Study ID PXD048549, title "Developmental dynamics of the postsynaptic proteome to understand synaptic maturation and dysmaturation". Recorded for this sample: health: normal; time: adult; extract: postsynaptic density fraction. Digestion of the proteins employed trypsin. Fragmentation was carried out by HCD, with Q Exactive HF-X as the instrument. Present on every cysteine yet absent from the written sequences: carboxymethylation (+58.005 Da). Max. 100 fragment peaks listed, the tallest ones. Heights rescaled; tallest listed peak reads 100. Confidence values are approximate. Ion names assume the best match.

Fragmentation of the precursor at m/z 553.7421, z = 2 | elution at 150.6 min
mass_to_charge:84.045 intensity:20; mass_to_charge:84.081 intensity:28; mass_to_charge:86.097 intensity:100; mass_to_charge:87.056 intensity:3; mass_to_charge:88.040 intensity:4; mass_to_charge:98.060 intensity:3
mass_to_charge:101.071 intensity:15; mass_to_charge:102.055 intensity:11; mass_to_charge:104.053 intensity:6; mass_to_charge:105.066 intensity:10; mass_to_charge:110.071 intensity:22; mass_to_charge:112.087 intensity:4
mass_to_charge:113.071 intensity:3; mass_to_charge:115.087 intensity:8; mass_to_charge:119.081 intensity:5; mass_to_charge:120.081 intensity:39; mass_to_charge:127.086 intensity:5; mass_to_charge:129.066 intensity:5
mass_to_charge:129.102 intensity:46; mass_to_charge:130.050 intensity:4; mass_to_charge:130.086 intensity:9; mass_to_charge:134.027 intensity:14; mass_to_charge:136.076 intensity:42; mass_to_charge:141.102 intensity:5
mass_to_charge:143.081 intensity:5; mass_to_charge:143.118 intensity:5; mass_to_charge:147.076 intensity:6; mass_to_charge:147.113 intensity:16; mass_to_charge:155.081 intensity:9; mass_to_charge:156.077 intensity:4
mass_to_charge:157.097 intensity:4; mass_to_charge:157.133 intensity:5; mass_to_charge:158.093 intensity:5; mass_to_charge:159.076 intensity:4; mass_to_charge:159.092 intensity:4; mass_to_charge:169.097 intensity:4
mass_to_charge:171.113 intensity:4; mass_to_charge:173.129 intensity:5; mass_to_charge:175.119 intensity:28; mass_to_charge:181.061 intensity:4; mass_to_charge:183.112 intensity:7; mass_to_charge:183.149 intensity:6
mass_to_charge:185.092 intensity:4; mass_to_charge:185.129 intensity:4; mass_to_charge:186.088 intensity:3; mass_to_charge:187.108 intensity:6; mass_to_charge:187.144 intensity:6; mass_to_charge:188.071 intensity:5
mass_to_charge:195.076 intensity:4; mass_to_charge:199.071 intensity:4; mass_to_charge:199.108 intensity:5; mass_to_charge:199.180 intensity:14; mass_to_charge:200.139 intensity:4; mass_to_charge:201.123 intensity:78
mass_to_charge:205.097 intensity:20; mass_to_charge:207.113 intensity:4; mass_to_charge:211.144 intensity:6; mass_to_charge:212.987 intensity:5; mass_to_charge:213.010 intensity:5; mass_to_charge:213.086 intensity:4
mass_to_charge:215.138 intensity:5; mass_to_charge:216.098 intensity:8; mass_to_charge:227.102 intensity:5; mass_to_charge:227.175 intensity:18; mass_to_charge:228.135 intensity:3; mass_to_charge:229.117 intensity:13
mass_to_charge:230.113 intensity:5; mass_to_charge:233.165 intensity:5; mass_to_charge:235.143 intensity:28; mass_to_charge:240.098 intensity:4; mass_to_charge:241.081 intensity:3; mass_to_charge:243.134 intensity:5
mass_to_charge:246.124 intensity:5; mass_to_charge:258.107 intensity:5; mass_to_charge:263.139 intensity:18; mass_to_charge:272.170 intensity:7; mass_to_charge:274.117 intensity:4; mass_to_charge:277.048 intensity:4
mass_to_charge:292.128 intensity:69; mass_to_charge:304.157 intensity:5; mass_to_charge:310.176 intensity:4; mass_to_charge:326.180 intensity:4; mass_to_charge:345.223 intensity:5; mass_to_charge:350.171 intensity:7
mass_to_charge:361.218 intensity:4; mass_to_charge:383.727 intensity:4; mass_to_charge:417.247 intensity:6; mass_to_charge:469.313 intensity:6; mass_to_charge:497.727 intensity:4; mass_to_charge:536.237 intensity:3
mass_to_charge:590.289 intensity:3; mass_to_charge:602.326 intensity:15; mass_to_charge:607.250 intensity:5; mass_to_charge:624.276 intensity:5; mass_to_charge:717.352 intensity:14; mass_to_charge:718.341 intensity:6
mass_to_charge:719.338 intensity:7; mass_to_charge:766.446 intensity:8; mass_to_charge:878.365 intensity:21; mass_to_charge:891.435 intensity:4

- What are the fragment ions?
  imm L/I	86.097
a2	201.123
y1	175.119
y7	878.365
imm E-H2O	84.045
imm Q	101.071
y5	602.326
y6	717.352
b2	229.117
imm E	102.055
y6-H2O²⁺	350.171
y3	417.247
y2	304.157
y1-NH3	158.093
a1	88.040
imm R-NH3	112.087

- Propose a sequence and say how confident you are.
  DLCDGQLER
Chance of being right: 99%
Competing matches: none in contention

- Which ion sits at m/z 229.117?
  Identity of m/z 229.117: b2 - the first 2 residues (DL), charge 1+.

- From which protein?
  RNA 3'-terminal phosphate cyclase (RTCA, F7H6I6, Callithrix jacchus), residues 61 to 69.

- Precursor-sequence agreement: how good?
  Error -1.2 ppm vs. calculated m/z 553.7428.

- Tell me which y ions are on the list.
  y1, y2, y3, y5, y6 and y7.